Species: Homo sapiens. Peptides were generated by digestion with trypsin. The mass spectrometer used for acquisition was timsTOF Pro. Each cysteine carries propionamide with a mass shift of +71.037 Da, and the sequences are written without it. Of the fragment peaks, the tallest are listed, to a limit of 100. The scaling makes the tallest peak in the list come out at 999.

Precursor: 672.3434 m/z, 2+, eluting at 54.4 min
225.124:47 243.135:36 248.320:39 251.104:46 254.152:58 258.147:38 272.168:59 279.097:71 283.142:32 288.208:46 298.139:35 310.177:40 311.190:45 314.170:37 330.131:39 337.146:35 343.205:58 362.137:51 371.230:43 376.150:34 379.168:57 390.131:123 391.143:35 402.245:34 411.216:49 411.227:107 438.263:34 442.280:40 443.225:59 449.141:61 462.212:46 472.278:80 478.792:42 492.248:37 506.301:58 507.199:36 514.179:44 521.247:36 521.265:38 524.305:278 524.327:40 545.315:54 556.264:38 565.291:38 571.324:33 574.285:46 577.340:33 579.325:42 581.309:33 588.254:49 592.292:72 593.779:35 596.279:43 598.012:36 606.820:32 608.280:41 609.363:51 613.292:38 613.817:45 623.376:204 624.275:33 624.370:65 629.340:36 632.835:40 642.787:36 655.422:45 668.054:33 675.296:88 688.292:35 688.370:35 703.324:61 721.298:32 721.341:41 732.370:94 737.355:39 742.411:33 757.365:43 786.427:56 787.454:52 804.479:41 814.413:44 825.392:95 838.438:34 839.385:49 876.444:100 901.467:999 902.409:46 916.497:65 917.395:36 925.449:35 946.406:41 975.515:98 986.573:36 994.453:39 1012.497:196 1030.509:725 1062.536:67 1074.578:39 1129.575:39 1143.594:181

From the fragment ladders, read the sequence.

Given a precursor m/z of 672.3434 and a charge of 2+, the neutral mass equals 1342.672 Da.

With water plus a proton (19.018) as the starting point, the y ladder from the C-terminus reads:
y2 310.177: +291.159 = a gap (could be K + Y, in either order)
y3 411.227: +101.050 = T
y4 524.305: +113.078 = L/I
y5 623.376: +99.071 = V
y6 786.427: +163.051 = Y
y7 901.467: +115.040 = a mass that would fit D
y8 1030.509: +129.042 = E
y9 1143.594: +113.085 = L/I
How far from the last y ion to MH+? 200.09 = a gap (could be A + E, in either order)

With a proton (1.007) as the starting point, the b ladder from the N-terminus reads:
b? 314.170: +313.163 = unidentified residues
b? 721.298: +407.128 = unidentified residues

These steps get as far as (200.09 Da)LE(115.040 Da)YVLT(291.159 Da), leaving the gaps open. Each L may be isoleucine.

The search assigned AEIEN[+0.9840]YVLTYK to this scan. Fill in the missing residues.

- AE: calculated 200.080, observed 200.09
- N[+0.9840]: calculated 115.027, observed 115.040
- YK: calculated 291.158, observed 291.159
Peptide mass: 1342.666 Da (calculated).

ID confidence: secure, 99%
Identified fragments:
- int(EI-18), 225.124
- int(EI), 243.135
- int(N[+0.9840]Y-28), 251.104
- int(N[+0.9840]Y), 279.097
- y(2), 310.177
- b(3), 314.170
- y(3), 411.227
- y(4)-18, 506.301
- y(4), 524.305
- y(5), 623.376
- b(6), 721.298
- y(6), 786.427
- y(7), 901.467
- y(8)-18, 1012.497
- y(8), 1030.509
- y(9), 1143.594